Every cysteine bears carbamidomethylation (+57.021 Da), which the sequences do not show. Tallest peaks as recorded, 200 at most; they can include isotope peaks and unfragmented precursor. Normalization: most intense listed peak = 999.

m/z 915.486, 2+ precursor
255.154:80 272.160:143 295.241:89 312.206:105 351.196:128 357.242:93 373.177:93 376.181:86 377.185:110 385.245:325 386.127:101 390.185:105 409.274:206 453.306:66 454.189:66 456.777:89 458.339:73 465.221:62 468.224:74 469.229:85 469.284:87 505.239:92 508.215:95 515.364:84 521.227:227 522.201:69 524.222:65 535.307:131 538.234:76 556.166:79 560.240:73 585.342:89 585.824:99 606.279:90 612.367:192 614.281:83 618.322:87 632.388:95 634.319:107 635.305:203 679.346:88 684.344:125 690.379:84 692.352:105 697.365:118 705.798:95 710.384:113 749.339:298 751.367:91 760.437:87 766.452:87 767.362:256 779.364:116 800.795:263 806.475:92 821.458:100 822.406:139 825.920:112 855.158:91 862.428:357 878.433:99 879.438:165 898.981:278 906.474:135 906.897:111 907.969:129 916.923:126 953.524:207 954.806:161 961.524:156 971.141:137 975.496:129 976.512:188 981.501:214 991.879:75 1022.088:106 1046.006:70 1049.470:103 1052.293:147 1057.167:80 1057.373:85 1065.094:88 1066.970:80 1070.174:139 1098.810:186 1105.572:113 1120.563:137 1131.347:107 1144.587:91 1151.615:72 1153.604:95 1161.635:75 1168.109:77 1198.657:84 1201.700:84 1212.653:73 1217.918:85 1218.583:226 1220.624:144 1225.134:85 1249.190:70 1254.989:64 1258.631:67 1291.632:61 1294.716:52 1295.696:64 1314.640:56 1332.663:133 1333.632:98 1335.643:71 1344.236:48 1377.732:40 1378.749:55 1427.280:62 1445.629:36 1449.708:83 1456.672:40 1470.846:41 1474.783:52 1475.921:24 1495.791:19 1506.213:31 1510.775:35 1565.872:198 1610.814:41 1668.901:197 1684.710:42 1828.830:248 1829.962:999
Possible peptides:
  TGILLNNELLDLCWR	0.99
Modifications: only the fixed ones
Monoisotopic mass: 1828.9506 Da
Explained intensity: 22%
Cleavages seen: 9 of 14
From protein: Glutathione hydrolase 5 proenzyme (Ggt5, Q9Z2A9)
Position in protein: 421-435
Neutral mass: 1828.957 Da
Residues the ladder does not order: T1-I3, N7-E8, C13-R15
Explained peaks: 272.160 = b3 | 385.245 = b4 | 521.227 = y3 | 612.367 = b6 | 634.319 = y4 | 749.339 = y5 | 862.428 = y6 | 906.474 = p-H2O++ | 975.496 = y7 | 1218.583 = y9 | 1314.640 = y10-H2O | 1332.663 = y10 | 1829.962 = p

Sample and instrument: The sample was prepared from Mus musculus. Recorded for this sample: material: sperm from caudal epididymis; time: 8 weeks old; multiplexed genotypes: Tmem232 knockout and wild type. Protease for the digest: trypsin. Which instrument? timsTOF Pro. Multiply charged fragments may be listed at their singly charged m/z, since the data were charge-deconvoluted.